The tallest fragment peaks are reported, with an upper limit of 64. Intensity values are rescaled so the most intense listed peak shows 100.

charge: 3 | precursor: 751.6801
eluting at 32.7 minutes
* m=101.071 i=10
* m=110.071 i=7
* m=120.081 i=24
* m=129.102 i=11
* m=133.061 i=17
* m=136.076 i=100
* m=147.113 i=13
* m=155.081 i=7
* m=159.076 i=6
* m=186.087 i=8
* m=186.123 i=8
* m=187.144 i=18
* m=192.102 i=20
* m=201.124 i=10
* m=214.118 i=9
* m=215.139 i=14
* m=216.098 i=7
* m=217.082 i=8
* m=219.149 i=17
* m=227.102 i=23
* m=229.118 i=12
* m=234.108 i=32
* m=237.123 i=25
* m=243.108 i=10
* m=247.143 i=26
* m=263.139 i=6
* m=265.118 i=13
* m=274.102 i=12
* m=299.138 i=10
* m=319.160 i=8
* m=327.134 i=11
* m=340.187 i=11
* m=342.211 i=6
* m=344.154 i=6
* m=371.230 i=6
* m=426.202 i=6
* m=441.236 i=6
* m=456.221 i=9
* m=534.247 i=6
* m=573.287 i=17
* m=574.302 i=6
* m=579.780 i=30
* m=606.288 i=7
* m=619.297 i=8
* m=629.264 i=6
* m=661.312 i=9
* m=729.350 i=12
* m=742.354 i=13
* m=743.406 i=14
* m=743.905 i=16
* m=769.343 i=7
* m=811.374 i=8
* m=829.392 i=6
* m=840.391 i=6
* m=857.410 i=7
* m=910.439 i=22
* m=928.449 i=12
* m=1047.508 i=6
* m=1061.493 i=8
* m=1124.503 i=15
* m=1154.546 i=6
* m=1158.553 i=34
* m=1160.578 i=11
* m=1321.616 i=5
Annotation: 147.113 = y1 +K, 319.160 = y3 +GD, 456.221 = y4 +H, 729.350 = y7 +SSV, 857.410 = y8 +Q, 1061.493 = y10 +GF, 1158.553 = y11 +P, 579.780 = y11(2+), 1321.616 = y12 +Y, 661.312 = y12(2+), 265.118 = b2 +YT, 606.288 = b6, 769.343 = b7 +Y, 129.102 = y1-H2O, 840.391 = y8-NH3, 237.123 = a2, 216.098 = TGG internal, 243.108 = GGQ internal, 344.154 = TGGQ internal, 426.202 = VYY internal, 101.071 = immonium Q, 110.071 = immonium H, 120.081 = immonium F, 136.076 = immonium Y
Proposed peptide: YTGGQVYYYPGFQSSVHGDK (99%)
PTMs: none
Bonds covered: 11 of 19
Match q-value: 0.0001
Measured neutral mass: 2252.018 Da
Residues whose order the peaks leave open: Y1-T2, G3-V6, G11-F12, S14-V16, G18-D19

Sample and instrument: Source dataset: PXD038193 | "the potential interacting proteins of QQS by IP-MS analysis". The sample analysed here came from Arabidopsis thaliana. Enzymatic digestion was performed using trypsin. The mass spectrometer used was LTQ, with HCD as the fragmentation method.